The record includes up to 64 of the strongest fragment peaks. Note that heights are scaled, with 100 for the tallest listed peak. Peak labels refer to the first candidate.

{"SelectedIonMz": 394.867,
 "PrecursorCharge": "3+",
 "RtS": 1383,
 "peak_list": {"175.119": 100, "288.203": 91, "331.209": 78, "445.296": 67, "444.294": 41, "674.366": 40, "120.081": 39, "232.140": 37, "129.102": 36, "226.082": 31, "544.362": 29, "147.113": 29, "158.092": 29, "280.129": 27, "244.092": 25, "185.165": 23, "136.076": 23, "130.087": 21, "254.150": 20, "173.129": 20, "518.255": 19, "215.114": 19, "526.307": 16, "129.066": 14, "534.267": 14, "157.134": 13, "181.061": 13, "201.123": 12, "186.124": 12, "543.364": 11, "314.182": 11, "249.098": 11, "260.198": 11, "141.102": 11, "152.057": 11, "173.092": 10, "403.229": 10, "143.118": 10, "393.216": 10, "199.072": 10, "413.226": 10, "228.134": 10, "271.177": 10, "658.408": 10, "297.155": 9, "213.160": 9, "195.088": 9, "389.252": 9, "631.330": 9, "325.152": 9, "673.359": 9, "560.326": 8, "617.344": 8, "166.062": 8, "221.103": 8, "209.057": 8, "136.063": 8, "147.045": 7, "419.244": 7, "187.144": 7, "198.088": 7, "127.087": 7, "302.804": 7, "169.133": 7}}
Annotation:
ion	m/z
y1	175.12
y2	288.20
y3	403.23
y4	518.26
y1-17	158.09
y2-17	271.18
b2-18	198.09
b2-17	199.07
Putative peptide: NTHQALDDIR
ID confidence: high, 99%
Molecular formula: C48H79N17O18
Calculated mass: 1181.5789 Da
Share of listed intensity explained: 22%
Bond coverage: 4 of 9
Protein: Oligoribonuclease (orn, B4F1Z7)
Location: 156-165
Observed mass: 1181.579 Da

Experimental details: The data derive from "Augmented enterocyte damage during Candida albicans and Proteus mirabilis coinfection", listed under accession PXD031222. Species listed for the study: Candida albicans and Proteus mirabilis HI4320. Experimental condition: strain: HI4320; medium: KBM cell culture medium; treatment: none (unconditioned medium); time: 5 h. Peptides were produced with trypsin as the protease. Acquired on Q Exactive HF.